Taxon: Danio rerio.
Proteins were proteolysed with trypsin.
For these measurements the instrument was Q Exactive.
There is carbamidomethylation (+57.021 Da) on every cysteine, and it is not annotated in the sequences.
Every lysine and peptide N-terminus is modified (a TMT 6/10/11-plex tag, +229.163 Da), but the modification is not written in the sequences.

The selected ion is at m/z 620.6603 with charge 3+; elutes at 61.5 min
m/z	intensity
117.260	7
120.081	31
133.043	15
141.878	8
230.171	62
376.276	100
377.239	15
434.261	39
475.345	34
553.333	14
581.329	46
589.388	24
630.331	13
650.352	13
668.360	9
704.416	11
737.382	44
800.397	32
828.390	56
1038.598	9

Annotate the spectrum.
376.276 → y(1) +K
475.345 → y(2) +V
589.388 → y(3) +N
704.416 → y(4) +D
377.239 → b(1) +F
434.261 → b(2) +G
581.329 → b(3) +F
668.360 → b(4) +S
828.390 → b(5) +C
650.352 → b(4)-H2O
553.333 → a(3)
800.397 → a(5)
120.081 → immonium F
133.043 → immonium C(cam)
230.171 → tag ion

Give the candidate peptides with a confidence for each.
FGFSCLSGADNVK - firm, 99%

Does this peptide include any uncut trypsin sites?
The peptide contains none.

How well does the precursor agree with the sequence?
Error -3.4 ppm vs. calculated m/z 620.6624.